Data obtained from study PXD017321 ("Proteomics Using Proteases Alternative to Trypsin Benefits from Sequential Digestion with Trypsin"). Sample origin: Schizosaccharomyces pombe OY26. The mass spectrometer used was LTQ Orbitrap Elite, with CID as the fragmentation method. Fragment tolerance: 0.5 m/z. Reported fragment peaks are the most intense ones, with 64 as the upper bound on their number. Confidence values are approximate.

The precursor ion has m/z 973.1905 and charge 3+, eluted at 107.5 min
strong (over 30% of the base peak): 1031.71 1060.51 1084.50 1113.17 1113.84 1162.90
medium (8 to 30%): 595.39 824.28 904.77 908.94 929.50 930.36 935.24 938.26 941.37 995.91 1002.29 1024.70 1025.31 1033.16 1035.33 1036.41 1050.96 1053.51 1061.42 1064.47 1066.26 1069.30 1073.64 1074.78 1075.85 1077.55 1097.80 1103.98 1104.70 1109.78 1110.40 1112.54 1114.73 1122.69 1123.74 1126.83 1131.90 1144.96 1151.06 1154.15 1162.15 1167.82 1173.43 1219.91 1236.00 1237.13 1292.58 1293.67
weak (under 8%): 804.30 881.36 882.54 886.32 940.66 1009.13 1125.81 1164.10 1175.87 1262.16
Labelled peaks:
ion	m/z
b5	595.39
y8	804.30
y17^2 or b9-H2O	929.50
b10	1060.51
b10 iso1	1061.42
y20^2	1084.50
y21^2 or b20-H2O^2	1112.54
y22^2 or b21-H2O^2	1162.15
y23^2	1236.00
b23^2 or y24^2	1292.58
First choice: DFANFVGPVIHQASFNKLKKVLESAAS [highly likely, 90%]
Error: -0.0 ppm
Cleavages seen: 5 of 26
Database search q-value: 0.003
Protein: Probable delta-1-pyrroline-5-carboxylate dehydrogenase (SPBC24C6.04, O74766)
Species: Schizosaccharomyces pombe
Order not fixed by the main ion series: D1-N4, V6-G7, P8-I10, H11-K19, K20-S27